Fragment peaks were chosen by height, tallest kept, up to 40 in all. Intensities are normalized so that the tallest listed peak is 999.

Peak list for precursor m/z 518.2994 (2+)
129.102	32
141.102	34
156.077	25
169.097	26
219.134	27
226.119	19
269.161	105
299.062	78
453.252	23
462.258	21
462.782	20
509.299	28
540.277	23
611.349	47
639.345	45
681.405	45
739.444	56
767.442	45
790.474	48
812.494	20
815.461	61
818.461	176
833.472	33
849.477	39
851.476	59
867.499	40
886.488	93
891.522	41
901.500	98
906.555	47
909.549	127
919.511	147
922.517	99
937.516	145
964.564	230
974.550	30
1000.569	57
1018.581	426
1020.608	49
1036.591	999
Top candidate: APQKDVKHL [99%]
Calculated monoisotopic mass: 1034.5873 Da; Precursor error: -2.9 ppm; Matched intensity: 21%; Backbone bonds with an ion: 7 of 8; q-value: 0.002; Protein match: Trifunctional enzyme subunit alpha, mitochondrial (HADHA, P40939); Residues the ladder does not order: H8-L9
Peak identities: 269.161 (y2), 611.349 (y5), 739.444 (y6), 867.499 (y7), 964.564 (y8), 169.097 (b2), 540.277 (b5), 639.345 (b6), 767.442 (b7), 886.488 (b8-H2O), 141.102 (a2), 509.299 (precursor-H2O^2)

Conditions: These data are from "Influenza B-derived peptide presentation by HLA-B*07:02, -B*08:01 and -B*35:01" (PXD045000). The biological material was derived from Homo sapiens. No protease digestion was performed before the peptides were measured. Acquisition was done on Q Exactive.